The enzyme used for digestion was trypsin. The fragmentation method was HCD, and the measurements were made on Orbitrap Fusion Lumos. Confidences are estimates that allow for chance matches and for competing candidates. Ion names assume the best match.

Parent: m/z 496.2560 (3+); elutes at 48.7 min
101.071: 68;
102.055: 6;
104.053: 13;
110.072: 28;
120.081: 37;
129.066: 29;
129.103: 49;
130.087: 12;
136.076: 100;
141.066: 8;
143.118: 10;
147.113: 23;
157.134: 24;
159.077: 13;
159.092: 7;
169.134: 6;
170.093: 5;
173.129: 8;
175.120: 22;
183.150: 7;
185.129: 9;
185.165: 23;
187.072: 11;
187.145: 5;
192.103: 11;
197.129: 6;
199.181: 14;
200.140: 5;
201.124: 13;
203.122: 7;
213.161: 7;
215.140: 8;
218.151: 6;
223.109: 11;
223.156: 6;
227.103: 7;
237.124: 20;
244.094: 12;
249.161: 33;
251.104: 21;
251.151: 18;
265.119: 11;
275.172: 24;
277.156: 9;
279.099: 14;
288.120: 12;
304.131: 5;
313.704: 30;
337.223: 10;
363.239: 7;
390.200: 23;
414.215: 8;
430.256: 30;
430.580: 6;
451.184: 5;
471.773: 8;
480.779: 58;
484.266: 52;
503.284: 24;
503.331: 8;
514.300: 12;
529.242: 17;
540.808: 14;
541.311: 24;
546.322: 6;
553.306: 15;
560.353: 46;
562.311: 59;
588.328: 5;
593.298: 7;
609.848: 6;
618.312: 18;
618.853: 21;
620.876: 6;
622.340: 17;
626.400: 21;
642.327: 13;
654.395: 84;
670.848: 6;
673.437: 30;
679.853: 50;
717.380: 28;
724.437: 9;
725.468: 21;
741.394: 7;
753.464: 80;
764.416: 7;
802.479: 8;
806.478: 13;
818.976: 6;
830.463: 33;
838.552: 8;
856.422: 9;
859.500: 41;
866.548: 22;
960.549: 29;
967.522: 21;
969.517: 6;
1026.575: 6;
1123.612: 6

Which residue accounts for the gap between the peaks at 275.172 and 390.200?
That is a gap of 115.028, so it matches asparagine (N) with deamidation (residue mass 115.027).

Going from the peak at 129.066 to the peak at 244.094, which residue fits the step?
The residue matching the gap of 115.028 is aspartate (D), residue mass 115.027.

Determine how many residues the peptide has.
The peptide is 14 residues long.

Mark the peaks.
y1 147.113
y2 218.151
y3 275.172
y4 390.200
y5 503.284
y6 618.312
y7 717.380
y8 830.463
y9 967.522
y9^2 484.266
y10^2 540.808
y11^2 622.340
y12^2 679.853
b2 129.066
b3 244.094
y1-H2O 129.103
y1-NH3 130.087
y2-H2O 200.140
y2-NH3 201.124
y12-H2O^2 670.848
a2 101.071
internal-YIH 414.215
internal-DYIH 529.242
imm(H) 110.072
imm(Y) 136.076

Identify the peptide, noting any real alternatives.
GADYIHLVDLN(deam)GAK
Probability correct: 99%

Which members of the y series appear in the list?
y1, y2, y3, y4, y5, y6, y7, y8, y9, y10, y11 and y12.

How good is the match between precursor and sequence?
The computed m/z is 496.2561; the error is therefore -0.1 ppm.